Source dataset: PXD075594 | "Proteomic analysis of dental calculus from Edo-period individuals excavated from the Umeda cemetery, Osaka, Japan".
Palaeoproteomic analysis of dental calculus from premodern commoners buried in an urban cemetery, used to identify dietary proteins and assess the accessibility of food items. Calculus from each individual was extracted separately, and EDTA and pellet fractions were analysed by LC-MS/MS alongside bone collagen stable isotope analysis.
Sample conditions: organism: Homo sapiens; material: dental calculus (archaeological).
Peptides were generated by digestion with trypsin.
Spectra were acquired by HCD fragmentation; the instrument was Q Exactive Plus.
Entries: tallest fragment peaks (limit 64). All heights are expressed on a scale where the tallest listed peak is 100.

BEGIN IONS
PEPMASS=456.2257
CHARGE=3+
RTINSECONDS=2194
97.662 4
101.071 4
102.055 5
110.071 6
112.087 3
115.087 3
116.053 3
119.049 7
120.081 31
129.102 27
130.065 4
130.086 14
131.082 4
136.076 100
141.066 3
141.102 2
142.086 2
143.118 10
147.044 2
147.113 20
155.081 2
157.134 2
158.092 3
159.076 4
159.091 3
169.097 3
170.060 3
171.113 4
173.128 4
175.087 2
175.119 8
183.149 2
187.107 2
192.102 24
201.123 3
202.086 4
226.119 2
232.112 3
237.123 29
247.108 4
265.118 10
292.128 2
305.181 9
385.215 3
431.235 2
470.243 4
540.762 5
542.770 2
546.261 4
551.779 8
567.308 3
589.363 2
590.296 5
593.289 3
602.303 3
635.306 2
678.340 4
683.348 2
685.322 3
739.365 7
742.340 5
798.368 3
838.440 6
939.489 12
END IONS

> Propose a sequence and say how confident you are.
YTYTVYRDGTK
Probability: 99%

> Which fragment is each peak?
Imm-Y = 136.076, a2 = 237.123, y1-H2O = 129.102, y1 = 147.113, y1-NH3 = 130.086, y8 = 939.489, b2 = 265.118, y3 = 305.181, y9^2+ = 551.779, y6 = 739.365, y7 = 838.440, int. TV-CO = 173.128, y8^2+ = 470.243, int. GT = 159.076, b2-H2O = 247.108, int. GT-CO = 131.082, Imm-R-NH3 = 112.087, int. TV = 201.123, y10^2+ = 602.303, int. GT-H2O = 141.066, y9-H2O^2+ = 542.770

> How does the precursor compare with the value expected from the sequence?
The expected m/z is 456.2261, making the error -0.9 ppm.

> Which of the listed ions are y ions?
y1, y3, y6, y7, y8, y9 and y10.

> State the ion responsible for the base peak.
The ion observed at m/z 136.076 is Imm-Y. It represents the immonium ion of tyrosine.

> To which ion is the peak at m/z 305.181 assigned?
m/z 305.181 is due to y3, that is, the last 3 residues (GTK), charge 1+.